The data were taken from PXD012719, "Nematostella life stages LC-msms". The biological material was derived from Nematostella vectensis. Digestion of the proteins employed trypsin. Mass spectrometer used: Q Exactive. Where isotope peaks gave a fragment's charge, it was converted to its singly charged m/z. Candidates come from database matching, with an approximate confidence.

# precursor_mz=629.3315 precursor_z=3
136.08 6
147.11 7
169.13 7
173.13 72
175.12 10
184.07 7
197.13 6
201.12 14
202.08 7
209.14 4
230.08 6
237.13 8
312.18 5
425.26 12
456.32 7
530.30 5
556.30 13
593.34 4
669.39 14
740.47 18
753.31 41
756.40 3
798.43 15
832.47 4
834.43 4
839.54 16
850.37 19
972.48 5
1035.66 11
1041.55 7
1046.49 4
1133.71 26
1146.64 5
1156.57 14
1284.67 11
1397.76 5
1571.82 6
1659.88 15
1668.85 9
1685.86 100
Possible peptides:
1. SLGGSSLKDGSVELMLHR (99%)
Mass error: -0.0 ppm
Backbone bonds with an ion: 12 of 17
Protein's organism: Nematostella vectensis
Matched peaks:
136.08 6 unassigned
147.11 7 unassigned
169.13 7 unassigned
173.13 72 a2
175.12 10 y1
184.07 7 internal GGS-H2O
197.13 6 unassigned
201.12 14 b2
202.08 7 internal GGS
209.14 4 unassigned
230.08 6 unassigned
237.13 8 unassigned
312.18 5 y2
425.26 12 y3
456.32 7 unassigned
530.30 5 unassigned
556.30 13 y4
593.34 4 unassigned
669.39 14 y5
740.47 18 unassigned
753.31 41 unassigned
756.40 3 unassigned
798.43 15 y6
832.47 4 unassigned
834.43 4 y16-H2O^2+
839.54 16 unassigned
850.37 19 unassigned
972.48 5 unassigned
1035.66 11 unassigned
1041.55 7 y9
1046.49 4 unassigned
1133.71 26 unassigned
1146.64 5 unassigned
1156.57 14 y10
1284.67 11 y11
1397.76 5 y12
1571.82 6 y14
1659.88 15 unassigned
1668.85 9 y16-NH3
1685.86 100 y16